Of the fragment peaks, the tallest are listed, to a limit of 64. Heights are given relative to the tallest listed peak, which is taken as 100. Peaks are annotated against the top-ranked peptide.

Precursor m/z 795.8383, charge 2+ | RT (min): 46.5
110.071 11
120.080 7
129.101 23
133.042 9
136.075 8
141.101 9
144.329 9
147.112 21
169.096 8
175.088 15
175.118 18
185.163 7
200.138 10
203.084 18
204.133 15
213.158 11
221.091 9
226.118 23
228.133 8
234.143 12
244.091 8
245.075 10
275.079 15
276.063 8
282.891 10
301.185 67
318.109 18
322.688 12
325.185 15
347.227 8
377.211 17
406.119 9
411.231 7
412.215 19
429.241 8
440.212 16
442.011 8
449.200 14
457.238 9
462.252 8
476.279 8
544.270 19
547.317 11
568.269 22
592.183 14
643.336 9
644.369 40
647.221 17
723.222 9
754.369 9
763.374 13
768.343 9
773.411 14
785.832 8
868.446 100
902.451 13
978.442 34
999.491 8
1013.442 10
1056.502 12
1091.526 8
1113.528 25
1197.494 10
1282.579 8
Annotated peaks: 129.101 y1-18, 133.042 immonium C(cam), 147.112 y1, 175.088 a2, 203.084 b2, 204.133 y2, 275.079 internal C(+57.02)GG, 301.185 y3, 318.109 b3, 325.185 internal PQV, 406.119 internal C(+57.02)GGM, 411.231 y4-18, 412.215 y4-17, 429.241 y4, 440.212 internal PQVD, 544.270 y5, 568.269 internal PQVDQ, 592.183 b6, 643.336 y6, 723.222 b7, 754.369 y7-17, 868.446 y8, 999.491 y9, 1056.502 y10, 1113.528 y11
Peptide: MADC(+57.02)GGMPQVDQPGK
Posterior probability: 99%
Precursor mass error: -1.0 ppm | Bond coverage: 12 of 14 | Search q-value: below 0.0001 | Protein match: N-myc downstream regulated 1a (NDRG1, A0A671YEM3) | Location: 283-297 | Species: Sparus aurata | Observed mass: 1589.662 Da | Residues whose order the peaks leave open: M1-A2, P8-Q9

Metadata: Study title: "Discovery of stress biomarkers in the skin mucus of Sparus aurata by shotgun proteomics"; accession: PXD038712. Derived from Sparus aurata. The protein sample was treated with trypsin for digestion. The instrument was Q Exactive.